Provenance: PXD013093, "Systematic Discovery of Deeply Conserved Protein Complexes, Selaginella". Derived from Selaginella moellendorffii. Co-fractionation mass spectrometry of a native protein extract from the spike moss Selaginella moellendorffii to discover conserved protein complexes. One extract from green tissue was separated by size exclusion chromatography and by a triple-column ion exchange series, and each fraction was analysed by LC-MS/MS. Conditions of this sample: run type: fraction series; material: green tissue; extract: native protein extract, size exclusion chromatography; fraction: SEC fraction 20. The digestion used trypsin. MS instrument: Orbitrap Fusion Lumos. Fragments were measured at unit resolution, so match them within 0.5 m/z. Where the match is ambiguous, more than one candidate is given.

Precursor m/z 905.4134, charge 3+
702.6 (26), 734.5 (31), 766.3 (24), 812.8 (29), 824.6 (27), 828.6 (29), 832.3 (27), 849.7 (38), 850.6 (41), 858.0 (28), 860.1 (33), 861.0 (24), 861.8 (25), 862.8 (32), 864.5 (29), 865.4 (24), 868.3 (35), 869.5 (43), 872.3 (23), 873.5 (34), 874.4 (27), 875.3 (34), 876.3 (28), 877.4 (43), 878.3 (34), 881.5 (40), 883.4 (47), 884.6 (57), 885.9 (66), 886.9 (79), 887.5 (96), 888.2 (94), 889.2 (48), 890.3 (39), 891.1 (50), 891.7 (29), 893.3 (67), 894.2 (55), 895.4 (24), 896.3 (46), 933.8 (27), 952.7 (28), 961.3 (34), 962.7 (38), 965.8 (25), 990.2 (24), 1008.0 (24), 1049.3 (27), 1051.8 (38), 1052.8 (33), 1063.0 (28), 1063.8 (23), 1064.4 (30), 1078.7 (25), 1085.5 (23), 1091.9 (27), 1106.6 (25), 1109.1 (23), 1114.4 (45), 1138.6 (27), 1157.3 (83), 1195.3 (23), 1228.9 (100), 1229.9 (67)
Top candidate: IGM(ox)GGGAASSM(ox)VSGQNDAELDFNAVQR
Est. probability: 0.90
Modifications: oxidation on M3 and oxidation on M11 | Error: +4.1 ppm | Matched intensity: 15% | Bond coverage: 8 of 26 | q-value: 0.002 | Order not fixed by the main ion series: I1-M11, G14-A18, F22-A24, V25-R27
Fragment matches: b24++ = 1157.3 | y7 = 849.7 | y8 = 962.7 | b12 = 1051.8 | y6 = 734.5 | b18++ = 812.8 | b11 = 952.7 | b20++ = 933.8 | b13 = 1138.6 | y9 = 1091.9